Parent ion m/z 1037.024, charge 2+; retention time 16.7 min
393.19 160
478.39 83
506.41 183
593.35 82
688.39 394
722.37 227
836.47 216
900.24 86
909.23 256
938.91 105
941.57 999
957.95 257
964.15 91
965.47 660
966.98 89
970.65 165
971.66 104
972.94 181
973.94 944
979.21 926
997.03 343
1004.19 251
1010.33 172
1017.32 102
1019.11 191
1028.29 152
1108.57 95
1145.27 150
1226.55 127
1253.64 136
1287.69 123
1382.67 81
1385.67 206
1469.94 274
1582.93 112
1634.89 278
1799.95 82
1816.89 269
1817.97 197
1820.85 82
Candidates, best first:
* (+229.16)-YISENES(+79.97)PRPSQK(+229.16) [99%]
Mods: a TMT 6/10/11-plex tag on the N-terminus, phosphorylation on S7 and a TMT 6/10/11-plex tag on K13; Chemical formula: C81[13C]8H144N21[15N]2O31P; Monoisotopic mass: 2072.0345 Da; Explained intensity: 41%; Organism: Homo sapiens
Fragment assignments: 393.19 is b_1, 478.39 is a_2, 506.41 is b_2, 593.35 is b_3, 688.39 is y_4, 722.37 is b_4, 836.47 is b_5, 941.57 is y_6, 965.47 is b_6, 1028.29 is p-H2O^2, 1108.57 is y_7, 1253.64 is y_9-H3PO4, 1287.69 is b_9-H3PO4, 1382.67 is y_10-H3PO4, 1385.67 is b_9, 1582.93 is y_12-H3PO4

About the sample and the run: Sampled organism(s): Homo sapiens. Sample details: strain: HEK293T; material: cells; extract: phosphopeptide enrichment (Fe-NTA); fraction: 5. Peptides were generated by digestion with trypsin. Tandem mass spectra were obtained on Orbitrap Fusion Lumos by means of CID fragmentation. Expect fragment mass errors of up to 0.5 m/z.